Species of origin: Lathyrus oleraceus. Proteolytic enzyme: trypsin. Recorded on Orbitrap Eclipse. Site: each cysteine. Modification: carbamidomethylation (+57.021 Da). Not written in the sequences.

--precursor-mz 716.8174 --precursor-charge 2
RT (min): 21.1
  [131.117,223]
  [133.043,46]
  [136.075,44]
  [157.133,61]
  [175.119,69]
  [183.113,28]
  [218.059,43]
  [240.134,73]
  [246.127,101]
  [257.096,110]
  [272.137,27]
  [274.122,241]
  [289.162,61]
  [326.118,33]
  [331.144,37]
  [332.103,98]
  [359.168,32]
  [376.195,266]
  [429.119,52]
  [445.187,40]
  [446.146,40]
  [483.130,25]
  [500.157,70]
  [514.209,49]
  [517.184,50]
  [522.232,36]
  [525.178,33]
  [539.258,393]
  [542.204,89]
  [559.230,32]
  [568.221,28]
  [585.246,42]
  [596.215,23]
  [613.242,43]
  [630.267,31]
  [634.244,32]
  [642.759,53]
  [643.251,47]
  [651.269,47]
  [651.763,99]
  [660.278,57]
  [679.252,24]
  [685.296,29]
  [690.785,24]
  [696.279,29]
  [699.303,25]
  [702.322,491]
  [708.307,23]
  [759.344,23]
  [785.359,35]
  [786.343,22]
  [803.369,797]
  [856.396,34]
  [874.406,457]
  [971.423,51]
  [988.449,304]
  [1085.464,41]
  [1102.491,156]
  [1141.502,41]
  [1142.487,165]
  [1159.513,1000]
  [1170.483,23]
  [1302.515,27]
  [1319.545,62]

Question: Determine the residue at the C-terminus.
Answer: Arginine (R).

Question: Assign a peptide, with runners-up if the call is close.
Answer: LCGNNATYYSNR
P(correct): 99%
Alternative assignments: none

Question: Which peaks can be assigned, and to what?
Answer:
* 175.119 = y1
* 289.162 = y2
* 376.195 = y3
* 539.258 = y4
* 702.322 = y5
* 803.369 = y6
* 874.406 = y7
* 988.449 = y8
* 1102.491 = y9
* 1159.513 = y10
* 1319.545 = y11
* 660.278 = y11^2
* 274.122 = b2
* 331.144 = b3
* 445.187 = b4
* 559.230 = b5
* 630.267 = b6
* 272.137 = y2-17
* 359.168 = y3-17
* 522.232 = y4-17
* 685.296 = y5-17
* 785.359 = y6-18
* 786.343 = y6-17
* 856.396 = y7-18
* 971.423 = y8-17
* 1085.464 = y9-17
* 1141.502 = y10-18
* 1142.487 = y10-17
* 1302.515 = y11-17
* 651.269 = y11-18^2
* 651.763 = y11-17^2
* 542.204 = b5-17
* 613.242 = b6-17
* 246.127 = a2
* 708.307 = p-17^2
* 218.059 = int(CG)
* 332.103 = int(CGN)
* 446.146 = int(CGNN)
* 133.043 = imm(C(cam))
* 136.075 = imm(Y)

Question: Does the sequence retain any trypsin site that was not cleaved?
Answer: None present.

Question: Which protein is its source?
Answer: Translocon at the outer membrane of chloroplasts 64 (TOC64, Q9MUK5, Pisum sativum), residues 506 to 517; the same sequence is also encoded elsewhere (other genes: 1).

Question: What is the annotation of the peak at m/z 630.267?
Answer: m/z 630.267, ion b6, the first 6 residues (LCGNNA), charge 1+.

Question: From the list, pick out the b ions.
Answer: b2, b3, b4, b5 and b6.